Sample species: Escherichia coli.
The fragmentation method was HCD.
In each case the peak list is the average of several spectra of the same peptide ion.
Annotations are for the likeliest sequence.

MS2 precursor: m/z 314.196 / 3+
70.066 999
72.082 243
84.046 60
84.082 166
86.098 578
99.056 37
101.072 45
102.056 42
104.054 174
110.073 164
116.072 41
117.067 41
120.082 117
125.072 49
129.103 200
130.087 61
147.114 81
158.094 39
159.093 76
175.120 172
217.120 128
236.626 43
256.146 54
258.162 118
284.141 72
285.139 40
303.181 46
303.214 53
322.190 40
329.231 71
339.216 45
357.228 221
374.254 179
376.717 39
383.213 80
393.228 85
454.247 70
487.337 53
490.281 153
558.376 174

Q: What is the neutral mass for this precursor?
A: In daltons, 939.566, from (m/z − 1.00728) × 3.

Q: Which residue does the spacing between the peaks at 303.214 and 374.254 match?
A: That is a gap of 71.040, so it matches alanine (A) (residue mass 71.037).

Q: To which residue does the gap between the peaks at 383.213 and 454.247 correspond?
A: A gap of 71.034 fits alanine (A), residue mass 71.037.

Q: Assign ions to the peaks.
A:
ion	m/z
y1	175.120
y2	303.214
y3	374.254
y4	487.337
y5	558.376
y6(2+)	329.231
b2	284.141
b3	383.213
b4	454.247
y1-NH3	158.094
y3-NH3	357.228
a2	256.146
immonium P	70.066
immonium V	72.082
immonium K-NH3	84.082
immonium L/I	86.098
immonium W	159.093

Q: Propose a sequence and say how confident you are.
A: PWVAIAKR (prob. 99%)

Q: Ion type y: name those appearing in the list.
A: y1, y2, y3, y4, y5 and y6.

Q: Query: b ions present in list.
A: b2, b3 and b4.